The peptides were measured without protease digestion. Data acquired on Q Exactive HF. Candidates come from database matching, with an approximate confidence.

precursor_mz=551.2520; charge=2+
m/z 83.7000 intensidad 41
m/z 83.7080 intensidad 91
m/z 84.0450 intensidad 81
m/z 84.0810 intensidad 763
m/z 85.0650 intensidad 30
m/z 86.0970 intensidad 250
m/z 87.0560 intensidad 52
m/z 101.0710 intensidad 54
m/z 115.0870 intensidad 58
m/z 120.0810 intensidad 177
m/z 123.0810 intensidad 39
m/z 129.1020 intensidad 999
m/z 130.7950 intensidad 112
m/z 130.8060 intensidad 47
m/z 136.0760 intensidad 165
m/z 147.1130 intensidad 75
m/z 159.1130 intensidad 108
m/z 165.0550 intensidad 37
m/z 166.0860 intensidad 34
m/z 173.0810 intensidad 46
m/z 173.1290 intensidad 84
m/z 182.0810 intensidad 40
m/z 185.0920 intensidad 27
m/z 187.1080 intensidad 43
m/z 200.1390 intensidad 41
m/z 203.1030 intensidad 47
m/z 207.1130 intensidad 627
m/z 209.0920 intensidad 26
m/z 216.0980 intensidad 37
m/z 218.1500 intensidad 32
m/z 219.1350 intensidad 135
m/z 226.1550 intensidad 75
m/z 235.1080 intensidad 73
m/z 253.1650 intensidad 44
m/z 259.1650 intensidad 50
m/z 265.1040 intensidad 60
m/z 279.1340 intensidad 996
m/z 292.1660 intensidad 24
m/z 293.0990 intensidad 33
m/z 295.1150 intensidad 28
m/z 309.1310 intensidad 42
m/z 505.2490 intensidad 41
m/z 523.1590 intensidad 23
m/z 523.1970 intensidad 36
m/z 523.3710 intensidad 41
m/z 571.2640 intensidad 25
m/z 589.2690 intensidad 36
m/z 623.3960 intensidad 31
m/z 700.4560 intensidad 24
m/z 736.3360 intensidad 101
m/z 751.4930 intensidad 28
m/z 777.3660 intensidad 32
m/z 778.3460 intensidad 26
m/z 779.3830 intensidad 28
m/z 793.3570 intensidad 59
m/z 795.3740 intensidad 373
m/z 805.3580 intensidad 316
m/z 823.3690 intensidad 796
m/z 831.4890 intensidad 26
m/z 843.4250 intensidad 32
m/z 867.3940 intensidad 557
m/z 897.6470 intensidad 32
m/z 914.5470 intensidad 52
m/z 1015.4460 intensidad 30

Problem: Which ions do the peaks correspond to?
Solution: 182.0810 is y1 +Y, 279.1340 is y2 +P, 867.3940 is y9, 235.1080 is b2 +SF, 505.2490 is b5 +GGR, 736.3360 is b8 +SSG, 823.3690 is b9 +S, 805.3580 is b9-H2O, 207.1130 is a2, 795.3740 is a9, 185.0920 is SP internal, 120.0810 is imm F, 136.0760 is imm Y

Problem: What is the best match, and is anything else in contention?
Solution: SFGGRSSGSPY
P(correct): 99%

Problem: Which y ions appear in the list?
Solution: y1, y2 and y9.

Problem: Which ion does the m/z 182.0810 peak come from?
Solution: m/z 182.0810 = y1; the last residue (Y), charge 1+.

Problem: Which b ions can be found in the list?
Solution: b2, b5, b8 and b9.